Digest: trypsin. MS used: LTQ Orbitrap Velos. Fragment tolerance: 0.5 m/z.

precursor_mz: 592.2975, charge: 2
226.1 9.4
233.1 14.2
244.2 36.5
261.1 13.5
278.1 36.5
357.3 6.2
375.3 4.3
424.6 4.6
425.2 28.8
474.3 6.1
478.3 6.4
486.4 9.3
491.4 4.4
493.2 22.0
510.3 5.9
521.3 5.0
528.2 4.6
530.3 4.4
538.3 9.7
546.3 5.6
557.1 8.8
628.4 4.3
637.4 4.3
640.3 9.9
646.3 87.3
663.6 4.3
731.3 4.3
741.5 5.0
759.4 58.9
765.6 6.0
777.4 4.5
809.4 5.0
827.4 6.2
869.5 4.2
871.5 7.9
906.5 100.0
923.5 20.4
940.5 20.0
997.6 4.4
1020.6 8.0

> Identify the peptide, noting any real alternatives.
YNFIC[Carbamidomethyl]EIPK
Est. probability: 99%

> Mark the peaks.
226.1 y(2)-H2O; 244.2 y(2); 261.1 b(2)-NH3; 278.1 b(2); 357.3 y(3); 425.2 b(3); 486.4 y(4); 510.3 a(4); 521.3 b(4)-NH3; 538.3 b(4); 628.4 y(5)-H2O; 646.3 y(5); 741.5 y(6)-H2O; 759.4 y(6); 809.4 b(6)-H2O; 827.4 b(6); 906.5 y(7); 923.5 b(7)-NH3; 940.5 b(7); 1020.6 y(8)